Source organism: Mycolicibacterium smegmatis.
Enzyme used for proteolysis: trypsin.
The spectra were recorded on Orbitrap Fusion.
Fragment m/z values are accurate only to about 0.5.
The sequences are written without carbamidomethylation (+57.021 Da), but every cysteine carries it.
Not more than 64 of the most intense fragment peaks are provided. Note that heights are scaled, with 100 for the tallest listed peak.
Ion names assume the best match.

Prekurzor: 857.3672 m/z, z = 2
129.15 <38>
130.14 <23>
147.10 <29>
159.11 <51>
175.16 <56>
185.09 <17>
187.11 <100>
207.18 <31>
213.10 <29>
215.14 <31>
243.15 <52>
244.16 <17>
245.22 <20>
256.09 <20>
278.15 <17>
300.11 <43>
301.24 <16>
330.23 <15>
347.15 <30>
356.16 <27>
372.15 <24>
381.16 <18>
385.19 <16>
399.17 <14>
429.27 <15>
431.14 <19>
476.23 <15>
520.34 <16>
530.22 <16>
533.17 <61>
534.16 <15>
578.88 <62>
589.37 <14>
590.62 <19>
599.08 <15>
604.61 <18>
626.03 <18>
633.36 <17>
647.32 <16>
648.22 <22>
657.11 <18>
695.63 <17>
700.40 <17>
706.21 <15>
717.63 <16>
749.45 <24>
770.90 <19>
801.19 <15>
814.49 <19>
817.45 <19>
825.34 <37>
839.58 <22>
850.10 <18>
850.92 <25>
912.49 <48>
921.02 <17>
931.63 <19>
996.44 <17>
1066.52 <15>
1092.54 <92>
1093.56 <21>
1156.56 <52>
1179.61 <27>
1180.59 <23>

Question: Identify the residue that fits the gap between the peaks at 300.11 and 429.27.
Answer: It works out to 129.16, which fits glutamate (E) (residue mass 129.04).

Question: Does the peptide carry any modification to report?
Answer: Yes, the peptide is modified: oxidation on M7.

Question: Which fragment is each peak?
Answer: 187.11 = b2, 578.88 = y10^2+, 533.17 = y5, 175.16 = y1, 1156.56 = y10, 159.11 = a2, 912.49 = y8, 300.11 = b3, 347.15 = y3, 749.45 = y7, 648.22 = y6, 530.22 = a5 or y9^2+, 429.27 = b4, 476.23 = y4, 1066.52 = b9, 330.23 = y3-NH3, 534.16 = y5 M+1

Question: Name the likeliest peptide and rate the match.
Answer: SVLEEPM[Oxidation]YTDGEGDR, probability 0.99

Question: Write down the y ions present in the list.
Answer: y1, y3, y4, y5, y6, y7, y8 and y10.

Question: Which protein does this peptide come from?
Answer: Multifunctional 2-oxoglutarate metabolism enzyme (kgd, A0R2B1), residues 1092 to 1106.

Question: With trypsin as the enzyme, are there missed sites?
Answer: Missed sites: 0.